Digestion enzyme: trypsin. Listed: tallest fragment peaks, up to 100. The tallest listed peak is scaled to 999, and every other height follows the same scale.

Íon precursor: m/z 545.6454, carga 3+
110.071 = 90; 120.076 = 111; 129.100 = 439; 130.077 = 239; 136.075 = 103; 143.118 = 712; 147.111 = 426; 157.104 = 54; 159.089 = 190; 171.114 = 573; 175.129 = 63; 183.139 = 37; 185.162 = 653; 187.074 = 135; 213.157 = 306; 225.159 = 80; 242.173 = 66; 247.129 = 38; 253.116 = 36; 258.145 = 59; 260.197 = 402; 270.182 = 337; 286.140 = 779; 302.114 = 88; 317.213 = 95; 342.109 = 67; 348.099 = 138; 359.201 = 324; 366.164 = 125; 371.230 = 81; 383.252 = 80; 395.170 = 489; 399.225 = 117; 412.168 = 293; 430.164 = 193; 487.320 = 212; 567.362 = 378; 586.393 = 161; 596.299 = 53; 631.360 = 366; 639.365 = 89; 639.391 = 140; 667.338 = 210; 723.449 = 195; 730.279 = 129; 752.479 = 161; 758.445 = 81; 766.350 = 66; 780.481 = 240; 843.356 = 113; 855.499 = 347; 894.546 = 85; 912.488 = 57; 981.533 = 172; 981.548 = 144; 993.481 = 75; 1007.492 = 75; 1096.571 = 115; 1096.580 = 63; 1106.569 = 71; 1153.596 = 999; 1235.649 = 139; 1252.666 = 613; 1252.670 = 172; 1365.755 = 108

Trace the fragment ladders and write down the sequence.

Precursor: m/z 545.6454; charge: 3+; neutral mass: 1633.914 Da.

y ions read from the C-terminal end; the starting point is water plus a proton (19.018):
y1 147.111: +128.093 = K
y2 260.197: +113.086 = L/I
y3 317.213: +57.016 = G
y5 487.320: +170.107 = a gap (could be A + V, or G + L/I, in either order)
y6 586.393: +99.073 = V
y7 723.449: +137.056 = H
y8 780.481: +57.032 = G
y10 981.548: +201.067 = a gap (could be N + S, in either order)
y11 1096.571: +115.023 = D
y12 1153.596: +57.025 = G
y13 1252.666: +99.070 = V
y14 1365.755: +113.089 = L/I
Mass difference, last y ion to MH+: 269.17 = a gap (could be L/I + R, in either order)

b series, reading in from the N-terminus, initial value a proton (1.007):
b2 171.114: +170.107 = a gap (could be A + V, or G + L/I, in either order)
b3 270.182: +99.068 = V
b 912.488: +642.306 = an open gap

These steps get as far as {170.107}VLVGD{201.067}GHV{170.107}GLK, leaving the gaps open. Leu and Ile weigh the same, so both are written L.

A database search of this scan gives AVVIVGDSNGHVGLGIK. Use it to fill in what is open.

- AV: calculated 170.106, observed 170.107
- SN: calculated 201.075, observed 201.067
- GL: calculated 170.106, observed 170.107
The whole peptide comes to 1633.915 Da, against 1633.914 measured.

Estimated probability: 99%
What each peak is: 110.071 -> imm(H); 143.118 -> a2; 147.111 -> y1; 171.114 -> b2; 260.197 -> y2; 270.182 -> b3; 317.213 -> y3; 487.320 -> y5; 586.393 -> y6; 723.449 -> y7; 780.481 -> y8; 912.488 -> b10; 981.548 -> y10; 1096.571 -> y11; 1153.596 -> y12; 1235.649 -> y13-NH3; 1252.666 -> y13; 1365.755 -> y14